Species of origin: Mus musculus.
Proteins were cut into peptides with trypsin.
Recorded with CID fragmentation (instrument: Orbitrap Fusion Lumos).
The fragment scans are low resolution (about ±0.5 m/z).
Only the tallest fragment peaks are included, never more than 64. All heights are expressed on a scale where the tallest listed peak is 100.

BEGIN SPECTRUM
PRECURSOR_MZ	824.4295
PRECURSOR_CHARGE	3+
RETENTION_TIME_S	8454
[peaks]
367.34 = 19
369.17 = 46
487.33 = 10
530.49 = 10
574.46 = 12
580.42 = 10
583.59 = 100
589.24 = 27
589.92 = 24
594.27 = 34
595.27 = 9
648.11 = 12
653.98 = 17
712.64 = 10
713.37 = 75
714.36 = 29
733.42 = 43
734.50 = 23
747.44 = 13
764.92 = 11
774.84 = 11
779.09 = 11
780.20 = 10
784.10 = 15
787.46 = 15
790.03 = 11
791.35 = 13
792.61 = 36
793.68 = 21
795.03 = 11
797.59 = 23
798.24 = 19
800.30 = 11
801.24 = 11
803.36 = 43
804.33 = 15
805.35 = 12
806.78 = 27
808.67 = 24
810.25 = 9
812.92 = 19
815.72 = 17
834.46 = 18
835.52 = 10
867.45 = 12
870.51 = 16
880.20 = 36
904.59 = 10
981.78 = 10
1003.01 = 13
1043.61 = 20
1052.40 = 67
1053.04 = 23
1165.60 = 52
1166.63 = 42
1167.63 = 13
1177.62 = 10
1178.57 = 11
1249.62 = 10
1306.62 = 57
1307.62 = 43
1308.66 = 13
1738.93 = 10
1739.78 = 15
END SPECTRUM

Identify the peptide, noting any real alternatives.
(+229.16)-QEPEPGPNVEPSFTPPAVPPR
Probability: 99%
Close rivals: nothing close

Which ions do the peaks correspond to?
y7^2+ 367.34, y3 369.17, b2 487.33, y11-18^2+ 574.46, y11^2+ 583.59, y12^2+ 648.11, b10^2+ 653.98, b4 713.37, b4 iso1 714.36, y7 733.42, y7 iso1 734.50, y15^2+ 803.36, b5 or b13-18^2+ 810.25, y8 834.46, y8 iso1 835.52, b6 867.45, y17^2+ 880.20, b18^2+ 1052.40, y11 1165.60, y11 iso1 1166.63, b9 1177.62, b10 1306.62, b10 iso1 1307.62, b14 1738.93

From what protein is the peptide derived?
Microtubule-associated protein 1A (Map1a, Q9QYR6), residues 2018 to 2038.